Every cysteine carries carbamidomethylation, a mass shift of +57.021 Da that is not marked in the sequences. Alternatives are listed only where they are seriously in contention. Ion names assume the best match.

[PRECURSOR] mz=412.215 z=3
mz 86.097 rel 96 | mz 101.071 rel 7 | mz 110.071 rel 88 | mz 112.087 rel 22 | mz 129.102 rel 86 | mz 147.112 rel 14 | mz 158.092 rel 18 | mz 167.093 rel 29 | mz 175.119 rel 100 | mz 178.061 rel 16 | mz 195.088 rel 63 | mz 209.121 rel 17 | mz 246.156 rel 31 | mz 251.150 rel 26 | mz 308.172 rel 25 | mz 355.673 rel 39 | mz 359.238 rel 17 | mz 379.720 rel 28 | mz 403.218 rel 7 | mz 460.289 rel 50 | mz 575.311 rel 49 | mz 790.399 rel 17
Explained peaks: 86.10 (L/I immonium); 101.07 (Q immonium); 110.07 (H immonium); 112.09 (R-NH3 immonium); 158.09 (y1-NH3); 167.09 (a2); 175.12 (y1); 195.09 (b2); 246.16 (y2); 251.15 (HL internal); 308.17 (b3); 359.24 (y3); 460.29 (y4); 575.31 (y5); 790.40 (y7)
Candidate: GHLHSQDTLAR
Confidence in the match: near certain, 99%
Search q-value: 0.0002; Protein: cyclic-guanylate-specific phosphodiesterase (PP_3581, Q88GY4); Location: 330-340; Observed mass: 1233.623 Da; Residues the ladder does not order: G1-H2, S5-Q6

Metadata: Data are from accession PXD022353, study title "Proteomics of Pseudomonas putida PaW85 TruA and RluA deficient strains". Origin (species): Pseudomonas putida KT2440. Proteins were proteolysed with trypsin. Instrument used: LTQ Orbitrap XL.